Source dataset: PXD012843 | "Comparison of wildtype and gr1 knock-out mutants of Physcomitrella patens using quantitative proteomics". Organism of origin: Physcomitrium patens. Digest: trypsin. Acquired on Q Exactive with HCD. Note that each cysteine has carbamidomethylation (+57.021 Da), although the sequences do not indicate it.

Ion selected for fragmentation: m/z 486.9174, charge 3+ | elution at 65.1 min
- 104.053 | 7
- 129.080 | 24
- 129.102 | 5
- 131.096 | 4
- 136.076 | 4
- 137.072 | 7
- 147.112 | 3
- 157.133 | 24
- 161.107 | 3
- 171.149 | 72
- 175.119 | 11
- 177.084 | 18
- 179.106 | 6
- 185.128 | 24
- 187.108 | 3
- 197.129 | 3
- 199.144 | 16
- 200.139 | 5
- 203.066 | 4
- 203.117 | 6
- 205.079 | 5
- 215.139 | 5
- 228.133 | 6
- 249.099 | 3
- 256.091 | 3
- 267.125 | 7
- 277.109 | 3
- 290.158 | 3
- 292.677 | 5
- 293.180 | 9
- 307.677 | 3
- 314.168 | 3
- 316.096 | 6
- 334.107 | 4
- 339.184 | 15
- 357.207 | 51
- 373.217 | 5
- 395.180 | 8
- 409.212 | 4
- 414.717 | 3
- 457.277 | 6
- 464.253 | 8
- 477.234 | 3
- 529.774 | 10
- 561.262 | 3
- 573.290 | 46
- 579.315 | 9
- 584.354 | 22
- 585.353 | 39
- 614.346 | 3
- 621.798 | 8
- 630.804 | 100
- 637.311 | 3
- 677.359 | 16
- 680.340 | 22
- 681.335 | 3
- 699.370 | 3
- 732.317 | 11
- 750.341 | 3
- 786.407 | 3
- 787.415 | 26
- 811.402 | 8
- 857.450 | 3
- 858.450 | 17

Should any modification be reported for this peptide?
The answer is no.

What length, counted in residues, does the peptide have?
The peptide has 13 residues.

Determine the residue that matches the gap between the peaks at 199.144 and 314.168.
A gap of 115.024 fits aspartate (D), residue mass 115.027.

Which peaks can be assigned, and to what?
y(1) 175.119
y(3) 373.217
y(6)^2 357.207
y(7)^2 414.717
y(8)^2 464.253
y(9)^2 529.774
y(10)^2 573.290
y(11)^2 630.804
y(12)^2 680.340
b(2) 199.144
b(3) 314.168
y(7)-NH3 811.402
y(11)-H2O^2 621.798
a(2) 171.149
int(DS) 203.066
int(DSM-H2O) 316.096
int(DSM) 334.107
Imm-M 104.053

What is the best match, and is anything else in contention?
{"VVDSMVDSPRPTR": "99%"}

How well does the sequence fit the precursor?
Taking 486.9172 as the calculated m/z, the error equals +0.5 ppm.

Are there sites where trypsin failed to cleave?
Missed cleavages: none.